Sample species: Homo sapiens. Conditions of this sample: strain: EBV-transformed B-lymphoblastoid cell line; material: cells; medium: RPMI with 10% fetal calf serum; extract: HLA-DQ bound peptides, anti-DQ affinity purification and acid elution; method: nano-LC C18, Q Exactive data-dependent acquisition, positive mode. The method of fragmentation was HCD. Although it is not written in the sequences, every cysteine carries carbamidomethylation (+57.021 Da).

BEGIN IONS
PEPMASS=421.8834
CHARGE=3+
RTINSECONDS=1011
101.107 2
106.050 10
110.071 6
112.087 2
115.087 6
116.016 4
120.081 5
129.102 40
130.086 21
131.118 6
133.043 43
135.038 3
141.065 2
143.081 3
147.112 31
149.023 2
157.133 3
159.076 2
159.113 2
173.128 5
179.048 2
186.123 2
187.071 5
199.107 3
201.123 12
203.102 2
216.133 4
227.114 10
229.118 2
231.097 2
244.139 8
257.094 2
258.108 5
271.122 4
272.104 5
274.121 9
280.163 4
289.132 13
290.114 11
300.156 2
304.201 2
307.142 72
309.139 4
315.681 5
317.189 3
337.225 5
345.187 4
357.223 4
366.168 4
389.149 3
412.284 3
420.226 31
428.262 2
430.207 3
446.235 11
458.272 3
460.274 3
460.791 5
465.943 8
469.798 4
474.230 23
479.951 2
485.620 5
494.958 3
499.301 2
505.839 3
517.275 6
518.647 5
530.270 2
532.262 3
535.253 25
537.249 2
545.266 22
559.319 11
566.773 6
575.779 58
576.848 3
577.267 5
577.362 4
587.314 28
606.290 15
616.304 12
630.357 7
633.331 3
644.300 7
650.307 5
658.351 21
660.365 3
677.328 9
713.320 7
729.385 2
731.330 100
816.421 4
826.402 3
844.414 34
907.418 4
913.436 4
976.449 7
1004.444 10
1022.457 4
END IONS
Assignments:
| m/z | ion |
|---|---|
| 147.112 | y1 +K |
| 307.142 | y2 +C |
| 420.226 | y3 +L |
| 535.253 | y4 +D |
| 606.290 | y5 +A |
| 677.328 | y6 +A |
| 907.418 | y8 +TE |
| 532.262 | y9 2+ +R |
| 575.779 | y10 2+ +S |
| 201.123 | b2 +IS |
| 357.223 | b3 +R |
| 458.272 | b4 +T |
| 587.314 | b5 +E |
| 658.351 | b6 +A |
| 729.385 | b7 +A |
| 844.414 | b8 +D |
| 129.102 | y1-H2O |
| 130.086 | y1-NH3 |
| 289.132 | y2-H2O |
| 290.114 | y2-NH3 |
| 566.773 | y10-H2O 2+ |
| 826.402 | b8-H2O |
| 173.128 | a2 |
| 559.319 | a5 |
| 630.357 | a6 |
| 816.421 | a8 |
| 115.087 | internal AA-CO |
| 143.081 | internal AA |
| 159.076 | internal AD-CO |
| 187.071 | internal AD |
| 203.102 | internal TE-CO |
| 229.118 | internal DL |
| 231.097 | internal TE |
| 244.139 | internal SR |
| 258.108 | internal AAD |
| 274.121 | internal LC |
| 300.156 | internal ADL |
| 345.187 | internal SRT |
| 389.149 | internal DLC |
| 474.230 | internal SRTE |
| 101.107 | immonium K |
| 112.087 | immonium R-NH3 |
| 133.043 | immonium C(cam) |
Sequences that fit:
  ISRTEAADLCK (99%)
Modifications: only the fixed ones | Molecular formula: C51H90N16O19S | Calculated monoisotopic mass: 1262.6289 Da | Mass error: -0.4 ppm | Bonds covered: 10 of 10 | Species: Homo sapiens | Residues whose order the peaks leave open: none